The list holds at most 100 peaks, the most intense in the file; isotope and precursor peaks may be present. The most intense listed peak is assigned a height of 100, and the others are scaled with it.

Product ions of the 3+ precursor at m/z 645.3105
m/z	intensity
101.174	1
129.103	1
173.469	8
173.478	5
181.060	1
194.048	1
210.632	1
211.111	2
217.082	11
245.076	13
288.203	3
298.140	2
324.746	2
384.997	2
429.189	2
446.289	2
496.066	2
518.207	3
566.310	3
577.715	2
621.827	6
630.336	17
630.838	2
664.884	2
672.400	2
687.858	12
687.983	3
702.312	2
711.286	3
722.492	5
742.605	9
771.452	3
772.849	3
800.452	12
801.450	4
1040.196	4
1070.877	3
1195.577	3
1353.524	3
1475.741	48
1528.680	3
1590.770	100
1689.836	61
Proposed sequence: DEVDTDQSGVLSDREIR, very likely, 90%
Molecular formula: C77H128N24O34
Monoisotopic mass: 1932.9025 Da
Mass error: +3.7 ppm
Explained intensity: 73%
Cleavages seen: 7 of 16
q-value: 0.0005
Protein: N-acetylglucosamine-1-phosphotransferase subunits alpha/beta (GNPTAB, Q3T906)
Position in protein: 1015-1031
Interpreted peaks: a2 (217.08); b2 (245.08); y2 (288.20); y10(2+) (566.31); y11-NH3(2+) (621.83); y11(2+) (630.34); y11(2+) iso1 (630.84); y12(2+) (687.86); y13 (1475.74); y14 (1590.77); y15 (1689.84)

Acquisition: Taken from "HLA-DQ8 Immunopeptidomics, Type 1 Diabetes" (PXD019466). Taxon: Homo sapiens. The sample: material: B lymphoblastoid cells (EBV-transformed), HLA-DQ8 immunopurified peptides; extract: anti-HLA-DQ immunoaffinity, acid elution. Was there a digestion step? No, the peptides were measured without protease treatment. The instrument was Orbitrap Fusion.